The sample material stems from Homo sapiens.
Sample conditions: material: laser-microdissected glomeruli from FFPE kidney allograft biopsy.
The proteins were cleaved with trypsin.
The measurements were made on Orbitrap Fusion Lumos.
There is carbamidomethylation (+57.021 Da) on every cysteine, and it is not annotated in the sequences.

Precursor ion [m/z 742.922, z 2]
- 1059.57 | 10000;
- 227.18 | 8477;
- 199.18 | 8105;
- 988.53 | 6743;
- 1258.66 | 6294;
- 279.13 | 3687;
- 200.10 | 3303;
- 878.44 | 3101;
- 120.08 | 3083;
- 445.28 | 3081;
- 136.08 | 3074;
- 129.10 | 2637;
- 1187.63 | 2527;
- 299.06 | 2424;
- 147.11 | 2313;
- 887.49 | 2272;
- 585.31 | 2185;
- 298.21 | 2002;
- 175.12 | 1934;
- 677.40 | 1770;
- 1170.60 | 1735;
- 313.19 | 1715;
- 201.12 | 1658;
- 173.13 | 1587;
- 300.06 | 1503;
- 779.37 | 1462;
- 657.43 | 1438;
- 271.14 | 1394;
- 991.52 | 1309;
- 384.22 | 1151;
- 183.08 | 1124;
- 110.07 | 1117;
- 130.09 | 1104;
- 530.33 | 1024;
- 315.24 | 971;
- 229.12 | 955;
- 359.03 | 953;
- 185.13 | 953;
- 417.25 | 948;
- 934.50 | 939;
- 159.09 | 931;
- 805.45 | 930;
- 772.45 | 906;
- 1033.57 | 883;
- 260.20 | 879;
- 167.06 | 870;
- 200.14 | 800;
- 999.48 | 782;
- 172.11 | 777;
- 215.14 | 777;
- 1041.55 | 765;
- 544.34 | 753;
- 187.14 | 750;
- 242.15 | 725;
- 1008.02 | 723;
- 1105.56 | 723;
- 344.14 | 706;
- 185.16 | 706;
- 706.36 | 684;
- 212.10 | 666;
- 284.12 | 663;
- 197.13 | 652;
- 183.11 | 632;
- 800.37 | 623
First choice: ILAQATS[Formyl]DLVNAIK (prob. 90%)
Elemental formula: C65H113N17O22; Calculated monoisotopic mass: 1483.8246 Da; Share of listed intensity explained: 63%; Cleavages seen: 11 of 13; From protein: Talin-1 (TLN1, Q9Y490); Position in protein: 828-841; Taxon: Homo sapiens; Residues the ladder does not order: N11-A12
Fragment annotation: 129.10 (y1-H2O); 130.09 (y1-NH3); 147.11 (y1); 172.11 (internal AQ-CO); 185.13 (internal LA); 199.18 (a2); 200.10 (internal AQ); 201.12 (internal DL-CO); 227.18 (b2); 229.12 (internal DL); 260.20 (y2); 271.14 (internal AQA); 298.21 (b3); 313.19 (internal LAQ); 344.14 (internal S[Formyl]DL); 384.22 (internal LAQA); 445.28 (y4); 544.34 (y5); 585.31 (y11-H2O^2+); 657.43 (y6); 772.45 (y7); 887.49 (y8); 988.53 (y9); 1041.55 (y10-H2O); 1059.57 (y10); 1170.60 (y11-NH3); 1187.63 (y11); 1258.66 (y12)